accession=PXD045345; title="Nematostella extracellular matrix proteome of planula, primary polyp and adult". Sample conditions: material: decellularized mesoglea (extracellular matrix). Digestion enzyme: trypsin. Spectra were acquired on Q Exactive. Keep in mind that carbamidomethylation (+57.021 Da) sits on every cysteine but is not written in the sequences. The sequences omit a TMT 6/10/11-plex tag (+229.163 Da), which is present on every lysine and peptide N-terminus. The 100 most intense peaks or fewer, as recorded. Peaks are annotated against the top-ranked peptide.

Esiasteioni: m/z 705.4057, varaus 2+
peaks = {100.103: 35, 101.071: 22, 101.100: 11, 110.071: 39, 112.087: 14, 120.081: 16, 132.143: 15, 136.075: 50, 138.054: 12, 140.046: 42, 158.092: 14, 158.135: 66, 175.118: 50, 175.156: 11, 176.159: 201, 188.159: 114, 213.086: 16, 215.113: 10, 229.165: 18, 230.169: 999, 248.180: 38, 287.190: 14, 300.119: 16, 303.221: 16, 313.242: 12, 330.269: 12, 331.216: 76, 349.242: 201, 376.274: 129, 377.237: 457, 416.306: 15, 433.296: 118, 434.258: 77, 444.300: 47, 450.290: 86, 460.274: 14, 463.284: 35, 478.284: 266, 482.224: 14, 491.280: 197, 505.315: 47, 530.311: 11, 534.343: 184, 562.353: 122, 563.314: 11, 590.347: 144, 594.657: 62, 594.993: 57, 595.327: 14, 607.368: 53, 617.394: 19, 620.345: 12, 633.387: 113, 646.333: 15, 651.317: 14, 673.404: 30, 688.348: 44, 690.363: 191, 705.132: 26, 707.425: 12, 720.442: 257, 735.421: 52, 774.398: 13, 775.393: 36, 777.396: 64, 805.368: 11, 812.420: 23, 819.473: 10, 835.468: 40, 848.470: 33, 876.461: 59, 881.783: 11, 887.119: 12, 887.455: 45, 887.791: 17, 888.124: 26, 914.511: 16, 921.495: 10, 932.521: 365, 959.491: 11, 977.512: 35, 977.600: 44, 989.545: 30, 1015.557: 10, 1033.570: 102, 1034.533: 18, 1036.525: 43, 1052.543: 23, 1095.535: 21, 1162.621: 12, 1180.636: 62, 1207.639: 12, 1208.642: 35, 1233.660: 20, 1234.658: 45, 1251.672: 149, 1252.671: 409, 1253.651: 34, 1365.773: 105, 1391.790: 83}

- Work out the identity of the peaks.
  y1 (376.274), y2 (433.296), y3 (534.343), y5 (720.442), y6 (835.468), y7 (932.521), y8 (1033.570), b1 (377.237), b2 (478.284), b4 (690.363), b5 (777.396), b6 (876.461), b7 (977.512), b8 (1034.533), y7-18 (914.511), y8-18 (1015.557), b2-18 (460.274), b7-18 (959.491), a1 (349.242), a2 (450.290), a6 (848.470), PDS internal (300.119), immonium F (120.081), intact tag (230.169)

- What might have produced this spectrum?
  FTPDSVTGK
Certainty: high
Close rivals: none close

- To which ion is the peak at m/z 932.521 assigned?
  m/z 932.521 represents y7, namely the last 7 residues (PDSVTGK), charge 1+.

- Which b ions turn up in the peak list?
  b1, b2, b4, b5, b6, b7 and b8.

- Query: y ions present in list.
  y1, y2, y3, y5, y6, y7 and y8.

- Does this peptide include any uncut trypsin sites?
  None.